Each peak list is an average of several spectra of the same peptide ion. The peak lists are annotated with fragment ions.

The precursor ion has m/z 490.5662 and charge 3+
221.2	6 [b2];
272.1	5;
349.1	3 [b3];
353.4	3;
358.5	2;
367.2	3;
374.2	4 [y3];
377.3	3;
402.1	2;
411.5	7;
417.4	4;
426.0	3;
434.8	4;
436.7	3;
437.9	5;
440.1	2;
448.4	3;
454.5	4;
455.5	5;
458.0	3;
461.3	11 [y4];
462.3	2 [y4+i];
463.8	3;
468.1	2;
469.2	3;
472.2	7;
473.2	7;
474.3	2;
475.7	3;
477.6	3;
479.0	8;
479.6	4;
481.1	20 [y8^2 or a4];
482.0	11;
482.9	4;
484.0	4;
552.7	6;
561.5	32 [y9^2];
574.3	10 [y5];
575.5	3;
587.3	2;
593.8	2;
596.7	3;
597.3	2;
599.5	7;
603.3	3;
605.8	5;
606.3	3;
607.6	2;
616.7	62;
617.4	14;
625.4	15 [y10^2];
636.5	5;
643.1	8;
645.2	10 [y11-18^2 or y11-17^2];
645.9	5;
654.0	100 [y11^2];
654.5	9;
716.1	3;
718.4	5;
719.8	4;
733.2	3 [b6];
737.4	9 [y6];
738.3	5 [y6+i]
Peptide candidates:
* YGQC(cam)SHYLSNLK (confidence 99%)
Molecular formula: C64H96N18O20S; Calculated monoisotopic mass: 1468.6769 Da; Matched intensity: 46%; Bond coverage: 7 of 11; Source protein: Probable sulfite reductase [NADPH] flavoprotein component (SPCC584.01c, Q09878); Protein's organism: Schizosaccharomyces pombe; Residues the ladder does not order: C4-H6, N10-K12

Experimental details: The sample was sourced from Schizosaccharomyces pombe. Acquired with CID fragmentation. Fragment tolerance: 0.5 m/z.